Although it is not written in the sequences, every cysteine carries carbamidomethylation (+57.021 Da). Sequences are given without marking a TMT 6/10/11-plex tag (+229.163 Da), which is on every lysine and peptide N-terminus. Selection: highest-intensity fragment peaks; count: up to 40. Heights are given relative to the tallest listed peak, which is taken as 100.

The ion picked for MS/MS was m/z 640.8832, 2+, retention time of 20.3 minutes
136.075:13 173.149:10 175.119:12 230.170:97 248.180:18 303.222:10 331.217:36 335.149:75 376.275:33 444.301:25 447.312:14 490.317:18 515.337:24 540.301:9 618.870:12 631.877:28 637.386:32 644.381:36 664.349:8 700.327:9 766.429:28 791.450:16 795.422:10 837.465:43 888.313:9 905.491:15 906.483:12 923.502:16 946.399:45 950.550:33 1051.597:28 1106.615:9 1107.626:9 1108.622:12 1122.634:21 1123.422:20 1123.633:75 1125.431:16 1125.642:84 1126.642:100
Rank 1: TLAEFNK [very high]
Modifications: only the fixed ones
Molecular formula: C53[13C]8H99N11[15N]2O16
Explained intensity: 42%
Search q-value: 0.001
Precursor neutral mass: 1279.752 Da
Residues whose order the peaks leave open: none
Fragment assignments: whole tag 230.170, y5 837.465, b4 644.381, b1 331.217, y6 950.550, y1 376.275, y3 637.386, precursor-H2O++ 631.877, y4 766.429, b2 444.301, b3 515.337, y2 490.317, b5 791.450, b6 905.491, a1 303.222

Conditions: The sample originates from Thermochaetoides thermophila. Protein digestion was performed with trypsin. Spectra were recorded on Q Exactive Plus using HCD fragmentation.